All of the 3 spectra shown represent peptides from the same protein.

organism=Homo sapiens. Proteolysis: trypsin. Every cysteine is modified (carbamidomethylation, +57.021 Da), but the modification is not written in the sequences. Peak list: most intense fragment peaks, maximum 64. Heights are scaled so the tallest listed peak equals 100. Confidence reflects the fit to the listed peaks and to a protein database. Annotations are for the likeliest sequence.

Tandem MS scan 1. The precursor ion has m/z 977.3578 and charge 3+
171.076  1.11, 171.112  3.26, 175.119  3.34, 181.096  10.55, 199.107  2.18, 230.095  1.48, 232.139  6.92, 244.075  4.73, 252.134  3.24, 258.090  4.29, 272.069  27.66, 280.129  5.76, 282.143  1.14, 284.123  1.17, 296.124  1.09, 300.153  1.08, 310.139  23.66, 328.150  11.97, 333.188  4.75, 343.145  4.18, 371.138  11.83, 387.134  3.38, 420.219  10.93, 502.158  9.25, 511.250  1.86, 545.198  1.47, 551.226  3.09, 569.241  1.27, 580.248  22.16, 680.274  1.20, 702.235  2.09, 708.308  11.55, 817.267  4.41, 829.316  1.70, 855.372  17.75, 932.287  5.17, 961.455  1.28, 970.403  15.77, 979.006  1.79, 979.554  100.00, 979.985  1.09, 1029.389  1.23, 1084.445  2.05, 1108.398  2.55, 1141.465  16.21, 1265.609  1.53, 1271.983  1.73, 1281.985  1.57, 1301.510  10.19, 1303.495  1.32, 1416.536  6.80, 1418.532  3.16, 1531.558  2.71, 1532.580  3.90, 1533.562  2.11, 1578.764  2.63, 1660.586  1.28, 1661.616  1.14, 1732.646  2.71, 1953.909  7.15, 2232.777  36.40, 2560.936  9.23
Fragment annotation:
- y1 +R, 175.119
- y2 +G, 232.139
- y3 +T, 333.188
- y4 +S, 420.219
- y5 +C, 580.248
- y6 +Q, 708.308
- y7 +F, 855.372
- y8 +D, 970.403
- y9 +N, 1084.445
- y10 +G, 1141.465
- y11 +C, 1301.510
- y12 +D, 1416.536
- y13 +D, 1531.558
- y14 +E, 1660.586
- y19, 2232.777
- b2 +(pyro)-QC, 272.069
- b3 +V, 371.138
- b5 +PT, 569.241
- b5-H2O, 551.226
- b6-H2O, 680.274
- a2, 244.075
- a3, 343.145
- PT-CO internal, 171.112
- PT-H2O internal, 181.096
- PT internal, 199.107
- PC-CO internal, 230.095
- PC internal, 258.090
- PTE-H2O internal, 310.139
- PTE internal, 328.150
- EPC internal, 387.134
- PCED internal, 502.158
- PCEDAE internal, 702.235
Shortlist: {"(pyro)-QCVPTEPCEDAEDDCGNDFQCSTGR": 0.99}

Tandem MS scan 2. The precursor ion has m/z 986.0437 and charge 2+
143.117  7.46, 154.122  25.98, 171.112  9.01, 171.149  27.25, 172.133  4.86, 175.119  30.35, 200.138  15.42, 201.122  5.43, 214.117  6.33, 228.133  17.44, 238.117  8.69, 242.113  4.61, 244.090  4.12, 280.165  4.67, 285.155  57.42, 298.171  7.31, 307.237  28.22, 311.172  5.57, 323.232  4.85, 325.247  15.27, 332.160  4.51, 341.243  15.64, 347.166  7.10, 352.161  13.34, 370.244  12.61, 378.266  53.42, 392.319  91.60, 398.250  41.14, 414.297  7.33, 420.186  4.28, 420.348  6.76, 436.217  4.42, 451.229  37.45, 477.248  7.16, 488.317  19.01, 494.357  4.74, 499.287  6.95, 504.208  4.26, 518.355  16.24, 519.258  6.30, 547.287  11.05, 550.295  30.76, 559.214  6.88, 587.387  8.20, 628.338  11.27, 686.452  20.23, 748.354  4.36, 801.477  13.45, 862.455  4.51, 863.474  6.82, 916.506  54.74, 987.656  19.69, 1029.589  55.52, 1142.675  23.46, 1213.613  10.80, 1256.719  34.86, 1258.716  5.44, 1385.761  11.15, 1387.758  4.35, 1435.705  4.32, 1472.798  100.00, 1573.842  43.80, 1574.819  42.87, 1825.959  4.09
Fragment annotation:
- y1 +R, 175.119
- y4 +SLI, 488.317
- y5 +V, 587.387
- y6 +V, 686.452
- y7 +D, 801.477
- y8 +D, 916.506
- y9 +I, 1029.589
- y10 +L, 1142.675
- y11 +N, 1256.719
- y12 +E, 1385.761
- y13 +S, 1472.798
- y14 +T, 1573.842
- b2 +AV, 171.112
- b3 +N, 285.155
- b5 +IT, 499.287
- a2, 143.117
- NI-CO internal, 200.138
- SL internal, 201.122
- VN internal, 214.117
- NI internal, 228.133
- EN internal, 244.090
Shortlist: {"AVNITSENLIDDVVSLIR": 0.99}

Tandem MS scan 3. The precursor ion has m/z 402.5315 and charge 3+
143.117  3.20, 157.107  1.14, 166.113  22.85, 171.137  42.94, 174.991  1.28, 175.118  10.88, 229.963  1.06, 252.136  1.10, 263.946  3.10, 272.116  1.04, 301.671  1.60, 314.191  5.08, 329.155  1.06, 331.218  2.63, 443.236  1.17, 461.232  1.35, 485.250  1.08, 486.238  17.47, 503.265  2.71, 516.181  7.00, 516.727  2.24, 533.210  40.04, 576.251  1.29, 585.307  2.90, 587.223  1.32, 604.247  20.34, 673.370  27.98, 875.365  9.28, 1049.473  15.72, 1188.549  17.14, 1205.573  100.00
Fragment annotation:
- y1 +R, 175.118
- y2 +R, 331.218
- y2 2+, 166.113
- y4 +GD, 503.265
- y4 2+, 252.136
- y5 2+ +V, 301.671
- y6 +A, 673.370
- y9 +CTD, 1049.473
- b4, 533.210
- b5 +A, 604.247
- b8 +VGD, 875.365
- y1-H2O, 157.107
- y2-NH3, 314.191
- y4-H2O, 485.250
- y4-NH3, 486.238
- y5-NH3, 585.307
- y9-NH3 2+, 516.727
- b4-NH3, 516.181
- b5-NH3, 587.223
- a5, 576.251
- p, 1205.573
- GDR internal, 329.155
Shortlist: {"RCTDAVGDRR": 0.99}

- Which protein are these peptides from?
  Complement component C9 (C9, P02748).

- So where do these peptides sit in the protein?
  RCTDAVGDRR (77-86), QCVPTEPCEDAEDDCGNDFQCSTGR (87-111), AVNITSENLIDDVVSLIR (413-430).

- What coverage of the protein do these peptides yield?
  9% (53 of 559 residues).